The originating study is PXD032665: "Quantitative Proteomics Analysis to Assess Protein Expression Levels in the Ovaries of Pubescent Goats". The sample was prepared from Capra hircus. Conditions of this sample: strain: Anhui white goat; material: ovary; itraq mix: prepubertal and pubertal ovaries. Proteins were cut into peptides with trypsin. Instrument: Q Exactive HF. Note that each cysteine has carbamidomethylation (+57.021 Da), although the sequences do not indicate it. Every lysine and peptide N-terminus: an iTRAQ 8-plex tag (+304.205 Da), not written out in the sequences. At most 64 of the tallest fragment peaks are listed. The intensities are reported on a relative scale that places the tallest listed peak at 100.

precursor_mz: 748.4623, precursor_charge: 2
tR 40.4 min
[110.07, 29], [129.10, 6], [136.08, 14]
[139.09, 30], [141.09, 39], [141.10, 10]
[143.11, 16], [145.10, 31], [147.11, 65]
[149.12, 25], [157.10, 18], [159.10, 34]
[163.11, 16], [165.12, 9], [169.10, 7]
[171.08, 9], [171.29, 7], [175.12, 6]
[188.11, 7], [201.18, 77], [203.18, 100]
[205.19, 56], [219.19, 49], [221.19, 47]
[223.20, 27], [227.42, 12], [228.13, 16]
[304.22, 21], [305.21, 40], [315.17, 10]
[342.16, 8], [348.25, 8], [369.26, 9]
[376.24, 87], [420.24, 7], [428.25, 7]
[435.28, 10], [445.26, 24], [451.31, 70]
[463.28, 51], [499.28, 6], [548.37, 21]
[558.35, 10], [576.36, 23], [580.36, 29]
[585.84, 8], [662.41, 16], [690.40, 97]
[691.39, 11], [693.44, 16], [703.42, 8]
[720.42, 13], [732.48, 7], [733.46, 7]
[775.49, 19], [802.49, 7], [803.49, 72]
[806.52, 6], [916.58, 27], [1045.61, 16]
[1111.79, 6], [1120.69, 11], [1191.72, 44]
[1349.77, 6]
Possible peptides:
* ASLNLIEK (very high, 99%)
Theoretical neutral mass: 1494.9231 Da
Bond coverage: 7 of 7
Measured neutral mass: 1494.910 Da
Stretches of unproven order: none
Assignments:
m/z 305.21: intact tag
m/z 315.17: internal SLN
m/z 348.25: a(1)
m/z 376.24: b(1)
m/z 428.25: internal SLNL
m/z 435.28: a(2)
m/z 445.26: b(2)-H2O
m/z 451.31: y(1)
m/z 463.28: b(2)
m/z 548.37: a(3)
m/z 558.35: b(3)-H2O
m/z 576.36: b(3)
m/z 580.36: y(2)
m/z 662.41: a(4)
m/z 690.40: b(4)
m/z 693.44: y(3)
m/z 775.49: a(5)
m/z 803.49: b(5)
m/z 806.52: y(4)
m/z 916.58: b(6)
m/z 1045.61: b(7)
m/z 1120.69: y(7)